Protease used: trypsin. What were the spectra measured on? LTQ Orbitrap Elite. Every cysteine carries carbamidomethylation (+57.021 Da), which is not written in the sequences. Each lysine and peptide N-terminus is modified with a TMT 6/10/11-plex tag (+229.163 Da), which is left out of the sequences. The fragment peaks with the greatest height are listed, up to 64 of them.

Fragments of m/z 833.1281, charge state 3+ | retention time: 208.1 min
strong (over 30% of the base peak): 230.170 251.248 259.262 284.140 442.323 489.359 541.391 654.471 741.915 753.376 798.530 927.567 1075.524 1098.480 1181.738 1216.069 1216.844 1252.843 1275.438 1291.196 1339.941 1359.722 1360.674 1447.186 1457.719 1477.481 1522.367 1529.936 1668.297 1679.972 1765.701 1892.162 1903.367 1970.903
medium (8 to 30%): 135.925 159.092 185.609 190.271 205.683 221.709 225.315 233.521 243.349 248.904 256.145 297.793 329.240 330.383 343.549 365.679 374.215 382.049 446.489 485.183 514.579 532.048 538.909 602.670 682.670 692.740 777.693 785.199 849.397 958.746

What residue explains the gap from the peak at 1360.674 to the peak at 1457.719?
The two peaks differ by 97.045; this matches proline (P), residue mass 97.053.

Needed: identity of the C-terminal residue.
Arginine, i.e. R.

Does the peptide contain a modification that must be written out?
None.

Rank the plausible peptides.
VLVIGSEIPWVEACVLEAGAR (prob. 99%)

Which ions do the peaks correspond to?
{"159.092": "imm W", "230.170": "whole tag", "329.240": "b1", "374.215": "y4", "442.323": "b2", "541.391": "b3", "654.471": "b4", "798.530": "b6", "927.567": "b7", "1075.524": "y10", "1360.674": "y12", "1457.719": "y13"}

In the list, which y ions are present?
y4, y10, y12 and y13.